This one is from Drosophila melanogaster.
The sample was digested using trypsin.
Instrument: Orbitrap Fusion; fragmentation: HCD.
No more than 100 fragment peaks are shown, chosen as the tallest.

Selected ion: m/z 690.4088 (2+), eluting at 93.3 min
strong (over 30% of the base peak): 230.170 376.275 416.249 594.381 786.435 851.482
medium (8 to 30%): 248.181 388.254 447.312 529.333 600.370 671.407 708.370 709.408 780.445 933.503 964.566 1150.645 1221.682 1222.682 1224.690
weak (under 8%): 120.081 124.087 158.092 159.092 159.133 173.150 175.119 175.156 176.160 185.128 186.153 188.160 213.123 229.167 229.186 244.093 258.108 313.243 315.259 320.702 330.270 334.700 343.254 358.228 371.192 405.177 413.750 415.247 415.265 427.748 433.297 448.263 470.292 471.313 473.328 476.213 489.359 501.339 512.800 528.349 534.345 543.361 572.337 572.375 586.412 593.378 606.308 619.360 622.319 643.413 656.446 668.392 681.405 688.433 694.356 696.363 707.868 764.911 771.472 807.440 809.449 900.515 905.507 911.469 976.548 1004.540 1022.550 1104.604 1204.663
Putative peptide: (+229.16)-WIAADFAK(+229.16)
Posterior probability: 0.99
Formula: C61[13C]8H104N12[15N]2O15
Calculated monoisotopic mass: 1378.8015 Da
Matched intensity: 73%
Precursor neutral mass: 1378.803 Da
Stretches of unproven order: none
Fragment assignments: 376.275 y1; 447.312 y2; 594.381 y3; 709.408 y4; 780.445 y5; 851.482 y6; 964.566 y7; 416.249 b1; 529.333 b2; 600.370 b3; 671.407 b4; 786.435 b5; 933.503 b6; 1004.540 b7; 388.254 a1; 501.339 a2; 572.375 a3; 643.413 a4; 905.507 a6; 976.548 a7; 681.405 p-18^2; 185.128 int IA; 258.108 int AAD; 371.192 int IAAD; 405.177 int AADF; 120.081 Imm-F; 159.092 Imm-W; 230.170 intact tag